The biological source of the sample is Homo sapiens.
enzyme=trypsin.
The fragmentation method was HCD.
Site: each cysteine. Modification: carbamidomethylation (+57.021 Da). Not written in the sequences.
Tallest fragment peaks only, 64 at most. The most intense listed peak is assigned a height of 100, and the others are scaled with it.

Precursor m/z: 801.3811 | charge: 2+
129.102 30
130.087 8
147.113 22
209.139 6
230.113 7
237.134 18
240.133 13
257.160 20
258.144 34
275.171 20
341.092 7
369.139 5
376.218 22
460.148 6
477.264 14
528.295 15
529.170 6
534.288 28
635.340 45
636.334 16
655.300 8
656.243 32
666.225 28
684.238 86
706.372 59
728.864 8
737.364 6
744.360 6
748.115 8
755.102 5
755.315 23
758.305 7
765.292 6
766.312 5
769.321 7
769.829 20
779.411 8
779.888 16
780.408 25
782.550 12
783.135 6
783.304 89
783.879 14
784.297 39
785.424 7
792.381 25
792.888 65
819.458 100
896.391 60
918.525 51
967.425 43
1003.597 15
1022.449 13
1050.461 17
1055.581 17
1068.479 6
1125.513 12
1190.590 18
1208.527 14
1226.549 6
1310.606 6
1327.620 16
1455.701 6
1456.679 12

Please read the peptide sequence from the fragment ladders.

Precursor neutral mass is 1600.748 Da (m/z 801.3811, charge state 2+).

y series, C-terminal end first, starting from the mass of water plus a proton (19.018):
y1 147.113: +128.095 = K
y2 275.171: +128.058 = Q
y3 376.218: +101.047 = T
y4 477.264: +101.046 = T
y5 534.288: +57.024 = G
y6 635.340: +101.052 = T
y7 706.372: +71.032 = A
y8 819.458: +113.086 = L/I
y9 918.525: +99.067 = V
y10 1055.581: +137.056 = H
From: last y ion; to: whole peptide (MH+); difference: 546.17 = a gap of unknown composition

Take a proton (1.007) as the start and read the b series from the N-terminus:
b(n) 460.148: +459.141 = a gap of unknown composition
b(n) 684.238: +224.090 = tentatively H + S, order unknown
b(n) 783.304: +99.066 = V
b(n) 896.391: +113.087 = L/I
b(n) 967.425: +71.034 = A
b(n) 1068.479: +101.054 = T
b(n) 1125.513: +57.034 = G
b(n) 1226.549: +101.036 = T
What is left from the last b ion to MH+ less water: 357.20 = a gap of unknown composition

Joining the ladders at b 460.148 and y 1055.581: 87.03 = S

Result: [gap 459.141]SHVLATGTTQK, incomplete where a mass is shown. Mass does not tell L from I, so L stands for either.

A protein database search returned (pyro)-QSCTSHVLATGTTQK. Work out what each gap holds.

Gap 459.141 -> (pyro)-QSC(cam)T (459.142)
Total: 1600.752 Da calculated, 1600.748 Da from the precursor.

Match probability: 99%
Annotation:
  129.102 y1-H2O+
  130.087 y1-NH3+
  147.113 y1+
  209.139 HV-CO internal
  230.113 TQ internal
  237.134 HV internal
  257.160 y2-H2O+
  258.144 y2-NH3+
  275.171 y2+
  341.092 b3-H2O+
  376.218 y3+
  460.148 b4+
  477.264 y4+
  528.295 y10++
  529.170 b5-H2O+
  534.288 y5+
  635.340 y6+
  655.300 b13-H2O++
  656.243 a6+
  666.225 b6-H2O+
  684.238 b6+
  706.372 y7+
  755.315 a7+
  765.292 b7-H2O+
  783.304 b7+
  792.381 precursor-H2O++
  819.458 y8+
  896.391 b8+
  918.525 y9+
  967.425 b9+
  1050.461 b10-H2O+
  1055.581 y10+
  1068.479 b10+
  1125.513 b11+
  1208.527 b12-H2O+
  1226.549 b12+